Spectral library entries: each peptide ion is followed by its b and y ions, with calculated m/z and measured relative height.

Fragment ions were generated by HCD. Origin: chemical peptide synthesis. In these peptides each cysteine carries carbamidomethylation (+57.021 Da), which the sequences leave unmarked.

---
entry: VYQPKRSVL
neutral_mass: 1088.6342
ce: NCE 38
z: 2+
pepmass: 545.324
x: [132.102,263.139,350.229,391.198,474.303,495.790,602.398,699.451,827.510,859.478,990.573]
relInt: [2,9,7,2,4,3,5,100,23,1,8]
ion: ["y1+","b2+","y6++","b3+","y4+","y8++","y5+","y6+","y7+","b7+","y8+"]

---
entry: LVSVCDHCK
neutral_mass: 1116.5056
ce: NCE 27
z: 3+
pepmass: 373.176
x: [147.113,213.160,307.143,360.134,409.668,444.202,453.184,502.718,559.229,719.260,818.328,905.360]
relInt: [5,16,25,38,25,28,67,15,19,100,12,13]
ion: ["y1+","b2+","y2+","y5++","y6++","y3+","y7++","y8++","y4+","y5+","y6+","y7+"]

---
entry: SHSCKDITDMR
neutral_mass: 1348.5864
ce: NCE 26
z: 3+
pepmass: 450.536
x: [175.119,225.098,261.621,300.632,306.159,312.130,358.145,414.687,421.186,439.724,465.211,472.161,519.739,522.234,522.724,563.255,600.256,635.318,715.283,750.345,878.440]
relInt: [11,62,4,4,100,4,38,21,19,9,4,6,6,70,40,89,11,28,13,21,6]
ion: ["y1+","b2+","y4++","b5++","y2+","b3+","b6++","b7++","y3+","y7++","b8++","b4+","y8++","y4+","b9++","y9++","b5+","y5+","b6+","y6+","y7+"]

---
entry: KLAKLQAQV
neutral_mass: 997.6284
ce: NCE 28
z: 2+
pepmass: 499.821
x: [118.086,242.186,246.145,313.223,317.182,341.734,377.253,441.282,445.241,554.402,558.325,682.461,686.420,753.498,757.457,870.541,881.557]
relInt: [9,17,22,24,14,6,28,57,9,13,8,32,16,53,100,79,18]
ion: ["y1+","b2+","y2+","b3+","y3+","b6++","b7++","b8++","y4+","b5+","y5+","b6+","y6+","b7+","y7+","y8+","b8+"]

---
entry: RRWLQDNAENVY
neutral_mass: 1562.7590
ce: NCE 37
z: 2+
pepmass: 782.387
x: [182.081,281.150,313.210,428.233,485.254,520.773,585.294,612.373,642.316,691.850,740.431,855.458,969.501,1040.538,1169.581,1283.624]
relInt: [9,4,9,100,17,8,46,3,53,6,3,13,3,3,3,5]
ion: ["y1+","y2+","b2+","b6++","b7++","b8++","b9++","b4+","b10++","b11++","b5+","b6+","b7+","b8+","b9+","b10+"]